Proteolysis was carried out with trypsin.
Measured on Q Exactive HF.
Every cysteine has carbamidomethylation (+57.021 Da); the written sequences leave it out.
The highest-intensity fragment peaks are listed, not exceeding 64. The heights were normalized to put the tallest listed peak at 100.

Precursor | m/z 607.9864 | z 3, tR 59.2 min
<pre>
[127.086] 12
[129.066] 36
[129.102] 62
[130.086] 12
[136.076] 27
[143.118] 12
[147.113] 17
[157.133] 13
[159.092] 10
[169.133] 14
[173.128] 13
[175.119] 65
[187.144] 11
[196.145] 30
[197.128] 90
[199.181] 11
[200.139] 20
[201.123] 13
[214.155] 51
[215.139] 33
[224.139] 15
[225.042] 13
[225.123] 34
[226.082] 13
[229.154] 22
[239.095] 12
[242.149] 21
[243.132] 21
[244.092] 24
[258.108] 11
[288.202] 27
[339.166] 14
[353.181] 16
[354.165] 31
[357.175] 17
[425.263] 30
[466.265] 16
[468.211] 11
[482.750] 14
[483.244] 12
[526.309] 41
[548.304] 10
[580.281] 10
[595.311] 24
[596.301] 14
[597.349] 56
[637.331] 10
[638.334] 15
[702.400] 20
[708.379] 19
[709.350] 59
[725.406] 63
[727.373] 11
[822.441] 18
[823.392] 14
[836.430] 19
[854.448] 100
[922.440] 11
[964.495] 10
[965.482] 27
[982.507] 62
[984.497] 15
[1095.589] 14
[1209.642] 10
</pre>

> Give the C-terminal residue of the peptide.
Arginine, symbol R.

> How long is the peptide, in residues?
Residues: 15.

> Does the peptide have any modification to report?
Negative.

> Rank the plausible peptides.
  QIELENLQEQATHLR (almost certain, 99%)

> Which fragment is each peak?
175.119 is y1 | 288.202 is y2 | 425.263 is y3 | 526.309 is y4 | 597.349 is y5 | 725.406 is y6 | 854.448 is y7 | 982.507 is y8 | 1095.589 is y9 | 548.304 is y9(2+) | 1209.642 is y10 | 242.149 is b2 | 727.373 is b6 | 708.379 is y6-17 | 836.430 is y7-18 | 964.495 is y8-18 | 965.482 is y8-17 | 482.750 is y8-18(2+) | 483.244 is y8-17(2+) | 224.139 is b2-18 | 225.123 is b2-17 | 353.181 is b3-18 | 354.165 is b3-17 | 466.265 is b4-18 | 595.311 is b5-18 | 596.301 is b5-17 | 709.350 is b6-18 | 822.441 is b7-18 | 214.155 is a2 | 215.139 is int IE-28 | 226.082 is int EN-18 | 243.132 is int IE | 244.092 is int EN | 258.108 is int QE | 339.166 is int LEN-18 | 357.175 is int LEN

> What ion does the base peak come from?
m/z 854.448: y7, the last 7 residues (EQATHLR), charge 1+.

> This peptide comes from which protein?
Uncharacterized protein (DPMN_167854, A0A9D4F0Z7), residues 7 to 21.